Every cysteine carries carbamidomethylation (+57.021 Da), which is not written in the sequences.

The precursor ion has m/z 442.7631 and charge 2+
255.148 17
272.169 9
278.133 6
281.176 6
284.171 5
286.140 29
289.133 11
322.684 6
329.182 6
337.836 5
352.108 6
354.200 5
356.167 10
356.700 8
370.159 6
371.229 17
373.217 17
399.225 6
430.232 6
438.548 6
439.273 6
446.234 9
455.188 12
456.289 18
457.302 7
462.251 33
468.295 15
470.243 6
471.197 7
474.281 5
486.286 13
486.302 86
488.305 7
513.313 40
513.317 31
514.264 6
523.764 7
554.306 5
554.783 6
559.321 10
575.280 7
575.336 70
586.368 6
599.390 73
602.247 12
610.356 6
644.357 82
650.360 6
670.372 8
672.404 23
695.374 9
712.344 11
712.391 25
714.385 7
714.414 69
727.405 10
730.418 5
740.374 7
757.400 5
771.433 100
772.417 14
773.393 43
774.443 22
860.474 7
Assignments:
ion	m/z
y2	272.169
y3	373.217
y4	486.302
y5	599.390
y6	714.414
y7	771.433
b3	286.140
b4	399.225
y2-17	255.148
y4-18	468.295
a4	371.229
Possible identities:
* LGDILTPR	firm, 99%
Modified residues: none; Molecular formula: C39H69N11O12; Theoretical neutral mass: 883.5127 Da; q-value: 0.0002; Measured neutral mass: 883.512 Da
Further peaks fit a co-eluting peptide: LEMGPLAR, 2+, precursor 443.74. Ions: y4 456.289, y5 513.313, y6 644.357, y7 773.393

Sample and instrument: Source organism: Caulobacter vibrioides NA1000. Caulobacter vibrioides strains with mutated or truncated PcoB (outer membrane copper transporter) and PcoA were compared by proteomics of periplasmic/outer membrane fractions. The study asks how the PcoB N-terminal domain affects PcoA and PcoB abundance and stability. Sample details: strain: NA1000; medium: PYE. Digestion was done with trypsin. Data were collected on timsTOF Pro.